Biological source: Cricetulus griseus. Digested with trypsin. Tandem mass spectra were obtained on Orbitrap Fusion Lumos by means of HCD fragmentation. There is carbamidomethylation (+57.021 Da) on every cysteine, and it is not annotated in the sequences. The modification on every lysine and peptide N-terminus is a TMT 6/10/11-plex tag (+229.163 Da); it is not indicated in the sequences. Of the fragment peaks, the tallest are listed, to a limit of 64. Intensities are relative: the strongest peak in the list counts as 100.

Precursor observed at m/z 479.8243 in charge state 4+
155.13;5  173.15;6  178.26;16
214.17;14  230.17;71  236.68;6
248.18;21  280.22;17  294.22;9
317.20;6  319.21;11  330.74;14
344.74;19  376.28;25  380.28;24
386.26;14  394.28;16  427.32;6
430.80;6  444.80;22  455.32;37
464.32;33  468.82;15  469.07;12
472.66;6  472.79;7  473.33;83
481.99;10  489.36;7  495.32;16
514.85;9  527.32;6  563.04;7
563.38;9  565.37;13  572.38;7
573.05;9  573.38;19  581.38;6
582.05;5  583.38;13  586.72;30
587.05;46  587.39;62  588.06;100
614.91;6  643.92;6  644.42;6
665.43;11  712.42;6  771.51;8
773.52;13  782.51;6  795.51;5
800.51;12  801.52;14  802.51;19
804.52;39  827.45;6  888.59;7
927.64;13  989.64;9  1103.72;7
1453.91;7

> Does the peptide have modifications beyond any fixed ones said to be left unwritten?
No modifications to list.

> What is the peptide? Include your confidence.
KTVTTPKPK (prob. 99%)

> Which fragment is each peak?
230.17 (tag ion) | 294.22 (b(1)++) | 344.74 (b(2)++) | 376.28 (y(1)) | 394.28 (b(3)++) | 444.80 (b(4)++) | 455.32 (y(2)-H2O) | 464.32 (y(4)++) | 473.33 (y(2)) | 481.99 (b(7)+++) | 495.32 (b(5)++) | 514.85 (y(5)++) | 565.37 (y(6)++) | 614.91 (y(7)++) | 665.43 (y(8)++) | 888.59 (b(4)) | 927.64 (y(4)) | 989.64 (b(5))

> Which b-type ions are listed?
b1, b2, b3, b4, b5 and b7.

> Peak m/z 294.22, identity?
The m/z 294.22 peak is b(1)++, meaning the first residue (K), charge 2+.